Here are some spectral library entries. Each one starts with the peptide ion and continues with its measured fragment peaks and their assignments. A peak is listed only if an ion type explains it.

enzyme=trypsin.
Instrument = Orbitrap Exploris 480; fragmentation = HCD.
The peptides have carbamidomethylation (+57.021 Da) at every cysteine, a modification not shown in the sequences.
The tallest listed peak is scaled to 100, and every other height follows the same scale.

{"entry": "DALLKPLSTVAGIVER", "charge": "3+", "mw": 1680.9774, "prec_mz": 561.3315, "x": [143.12, 159.07, 171.11, 173.13, 175.12, 183.11, 185.16, 187.07, 201.12, 213.16, 229.12, 287.13, 300.15, 304.16, 339.24, 386.20, 399.22, 403.23, 413.23, 516.31, 573.33, 626.36, 635.37, 644.37, 743.44, 820.49, 838.49, 921.53, 939.55, 1141.66], "intensity": [35.23, 22.02, 17.21, 9.58, 25.83, 5.46, 12.50, 21.66, 8.69, 4.54, 6.81, 4.38, 26.64, 4.39, 4.62, 7.10, 4.35, 27.54, 10.44, 11.14, 100.00, 4.88, 5.83, 97.71, 18.05, 9.01, 4.43, 25.66, 22.34, 12.43], "assignment": ["VA-CO internal", "a2", "VA internal", "LS-CO internal", "y1", "LS-H2O internal", "IV-CO internal", "b2", "LS internal", "IV internal", "VE internal", "y2-NH3", "b3", "y2", "LKP internal", "y3-NH3", "PLST internal", "y3", "b4", "y4", "y5", "y6-H2O", "y12(2+)", "y6", "y7", "b8-H2O", "b8", "b9-H2O", "b9", "y11"]}
Estimated probability: 0.99

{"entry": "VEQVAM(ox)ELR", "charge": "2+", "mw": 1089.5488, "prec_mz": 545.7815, "x": [175.12, 201.12, 229.12, 288.20, 318.16, 357.17, 417.24, 422.72, 564.28, 571.32, 635.31, 670.39, 734.38, 798.44, 845.42, 862.45, 991.49], "intensity": [45.12, 95.47, 59.87, 15.58, 10.34, 44.70, 25.94, 57.81, 27.78, 45.19, 100.00, 29.10, 67.19, 55.98, 16.92, 74.47, 18.18], "assignment": ["y1", "a2", "b2", "y2", "y5(2+)", "b3", "y3", "y7-H2O(2+)", "y4", "y5-CH4SO", "y5", "y6-CH4SO", "y6", "y7-CH4SO", "y7-NH3", "y7", "y8"]}
Estimated probability: 0.99